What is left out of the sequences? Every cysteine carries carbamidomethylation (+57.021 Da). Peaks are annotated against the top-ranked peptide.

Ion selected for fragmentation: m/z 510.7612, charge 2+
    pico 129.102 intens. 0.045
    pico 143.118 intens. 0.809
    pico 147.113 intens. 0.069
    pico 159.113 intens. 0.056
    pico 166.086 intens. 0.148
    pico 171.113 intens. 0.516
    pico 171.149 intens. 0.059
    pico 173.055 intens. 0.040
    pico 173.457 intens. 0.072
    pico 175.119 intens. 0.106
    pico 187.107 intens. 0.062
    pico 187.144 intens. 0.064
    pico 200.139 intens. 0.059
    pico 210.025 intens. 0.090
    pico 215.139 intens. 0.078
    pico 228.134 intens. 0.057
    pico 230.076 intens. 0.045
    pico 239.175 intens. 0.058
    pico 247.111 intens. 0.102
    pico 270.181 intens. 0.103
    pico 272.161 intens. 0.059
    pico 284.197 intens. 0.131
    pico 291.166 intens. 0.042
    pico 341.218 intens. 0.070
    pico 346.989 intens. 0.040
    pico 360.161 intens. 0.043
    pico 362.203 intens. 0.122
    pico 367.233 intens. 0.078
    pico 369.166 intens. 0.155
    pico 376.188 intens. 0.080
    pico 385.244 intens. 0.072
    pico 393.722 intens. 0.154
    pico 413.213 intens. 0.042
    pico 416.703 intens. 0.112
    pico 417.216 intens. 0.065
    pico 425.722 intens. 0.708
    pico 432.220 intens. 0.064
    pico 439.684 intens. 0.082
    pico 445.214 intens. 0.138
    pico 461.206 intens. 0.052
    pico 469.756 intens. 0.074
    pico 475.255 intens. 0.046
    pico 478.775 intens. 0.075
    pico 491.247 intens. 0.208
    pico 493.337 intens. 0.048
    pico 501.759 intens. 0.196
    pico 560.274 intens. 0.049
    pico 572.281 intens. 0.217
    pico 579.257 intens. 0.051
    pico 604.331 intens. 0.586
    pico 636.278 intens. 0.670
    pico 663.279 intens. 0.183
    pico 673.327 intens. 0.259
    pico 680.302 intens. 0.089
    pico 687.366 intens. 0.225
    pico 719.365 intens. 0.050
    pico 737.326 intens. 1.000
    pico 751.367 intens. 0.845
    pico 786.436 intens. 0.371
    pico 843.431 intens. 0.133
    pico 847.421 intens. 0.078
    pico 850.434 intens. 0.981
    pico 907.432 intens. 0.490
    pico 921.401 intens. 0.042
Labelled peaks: 175.119 is y1 +R, 432.220 is y3 +QE, 579.257 is y4 +M(ox), 636.278 is y5 +G, 737.326 is y6 +T, 369.166 is y6(2+), 907.432 is y8 +GL, 171.113 is b2 +LG, 284.197 is b3 +L, 385.244 is b4 +T, 572.281 is y5-64, 673.327 is y6-64, 360.161 is y6-18(2+), 416.703 is y7-18(2+), 843.431 is y8-64, 445.214 is y8-18(2+), 367.233 is b4-18, 143.118 is a2, 501.759 is prec-18(2+), 272.161 is internal GLT
Assignment: LGLTGM(ox)QER
Probability: 99%
Other candidates: none close
Modified residues: oxidation on M6 | Molecular formula: C41H73N13O15S | Intensity explained: 44% | Backbone bonds with an ion: 7 of 8 | Taxon: Dehalococcoides mccartyi | Neutral mass: 1019.508 Da | Residues the ladder does not order: Q7-E8
Looks chimeric with: AVVM(ox)IEAGSK, charge 2, m/z 510.77; its peaks: 147.113 is y1, 270.181 is b3, 291.166 is y3, 362.203 is y4, 417.216 is b4, 491.247 is y5, 604.331 is y6, 751.367 is y7, 850.434 is y8

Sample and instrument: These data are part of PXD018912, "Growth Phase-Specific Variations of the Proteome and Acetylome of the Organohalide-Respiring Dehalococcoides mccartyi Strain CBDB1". Derived from Dehalococcoides mccartyi CBDB1. Experimental condition: strain: CBDB1; material: cells; medium: carbonate-buffered synthetic medium with acetate, hydrogen and 1,2,3-trichlorobenzene. Protease used: trypsin.